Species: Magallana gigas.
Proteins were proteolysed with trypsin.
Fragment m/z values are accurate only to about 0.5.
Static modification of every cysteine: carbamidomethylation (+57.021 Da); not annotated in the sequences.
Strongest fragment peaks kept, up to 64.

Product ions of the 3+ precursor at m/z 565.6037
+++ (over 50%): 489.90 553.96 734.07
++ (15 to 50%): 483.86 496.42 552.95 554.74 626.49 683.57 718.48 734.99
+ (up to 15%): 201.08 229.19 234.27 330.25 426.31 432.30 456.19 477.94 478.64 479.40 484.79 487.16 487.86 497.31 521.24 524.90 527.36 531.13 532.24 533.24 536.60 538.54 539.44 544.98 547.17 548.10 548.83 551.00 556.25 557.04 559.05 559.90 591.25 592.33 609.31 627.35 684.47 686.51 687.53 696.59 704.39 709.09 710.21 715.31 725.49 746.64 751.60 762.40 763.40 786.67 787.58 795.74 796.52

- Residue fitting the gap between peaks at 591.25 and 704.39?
  The gap is 113.14, which matches leucine or isoleucine (L/I), residue mass 113.08.

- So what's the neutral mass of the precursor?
  1693.789 Da; that is (m/z − 1.00728) times 3.

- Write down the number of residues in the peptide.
  The peptide is 14 residues long.

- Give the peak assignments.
  y12^2 734.07, y12^3 489.90, y11^2 683.57, y9^2 552.95, y10^2 626.49, y8^2 496.42, a2 201.08, precursor-H2O^3 559.90, b2 229.19, b5 591.25, b3 330.25, b6 704.39

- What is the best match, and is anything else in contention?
  DLTNFIQM[Oxidation]HYSPGR (0.98)